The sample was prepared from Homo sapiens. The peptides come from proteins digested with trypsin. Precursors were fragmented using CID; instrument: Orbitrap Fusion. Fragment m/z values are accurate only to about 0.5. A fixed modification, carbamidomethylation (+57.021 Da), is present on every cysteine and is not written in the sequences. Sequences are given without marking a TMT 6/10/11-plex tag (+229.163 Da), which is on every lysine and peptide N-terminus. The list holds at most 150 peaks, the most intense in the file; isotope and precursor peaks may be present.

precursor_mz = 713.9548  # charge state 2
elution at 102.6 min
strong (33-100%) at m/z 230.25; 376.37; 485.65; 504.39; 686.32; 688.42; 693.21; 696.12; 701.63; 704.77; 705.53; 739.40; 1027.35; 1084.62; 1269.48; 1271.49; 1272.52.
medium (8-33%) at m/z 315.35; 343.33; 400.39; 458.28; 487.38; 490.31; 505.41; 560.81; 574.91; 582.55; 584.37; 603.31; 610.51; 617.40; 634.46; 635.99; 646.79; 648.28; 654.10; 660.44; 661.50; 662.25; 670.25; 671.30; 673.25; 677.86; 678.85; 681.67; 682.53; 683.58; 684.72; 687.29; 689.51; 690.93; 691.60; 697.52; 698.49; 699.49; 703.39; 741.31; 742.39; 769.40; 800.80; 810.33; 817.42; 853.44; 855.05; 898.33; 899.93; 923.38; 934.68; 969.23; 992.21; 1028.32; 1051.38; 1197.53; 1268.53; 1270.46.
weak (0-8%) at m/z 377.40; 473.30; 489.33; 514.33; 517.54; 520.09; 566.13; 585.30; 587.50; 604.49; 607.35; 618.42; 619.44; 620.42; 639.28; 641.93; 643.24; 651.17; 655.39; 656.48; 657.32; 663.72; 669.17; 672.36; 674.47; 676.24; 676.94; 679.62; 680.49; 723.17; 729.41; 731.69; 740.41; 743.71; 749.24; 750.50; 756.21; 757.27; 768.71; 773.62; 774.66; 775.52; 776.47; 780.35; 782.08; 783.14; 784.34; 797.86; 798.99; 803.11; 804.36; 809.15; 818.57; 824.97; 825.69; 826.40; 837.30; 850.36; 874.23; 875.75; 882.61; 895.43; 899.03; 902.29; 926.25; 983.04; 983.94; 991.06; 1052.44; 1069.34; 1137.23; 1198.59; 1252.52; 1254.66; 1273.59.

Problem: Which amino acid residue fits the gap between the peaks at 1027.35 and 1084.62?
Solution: The residue matching the gap of 57.27 is glycine (G), residue mass 57.02.

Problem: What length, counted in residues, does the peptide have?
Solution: Its length is 9 residues.

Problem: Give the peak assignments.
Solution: 376.37 y1; 504.39 y2; 617.40 y3; 688.42 y4; 817.42 y5; 1027.35 y7; 1084.62 y8; 343.33 b1; 400.39 b2; 610.51 b4; 739.40 b5; 810.33 b6; 923.38 b7; 315.35 a1; 704.77 precursor-H2O++; 377.40 y1 isotope; 505.41 y2 isotope; 618.42 y3 isotope; 689.51 y4 isotope; 740.41 b5 isotope; 818.57 y5 isotope; 1028.32 y7 isotope

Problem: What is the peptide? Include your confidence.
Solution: LGPIEAIQK (near certain)

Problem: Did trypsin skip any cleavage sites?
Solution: Missed sites: 0.

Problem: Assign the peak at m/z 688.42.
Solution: m/z 688.42 is identified as y4, representing the last 4 residues (AIQK), charge 1+.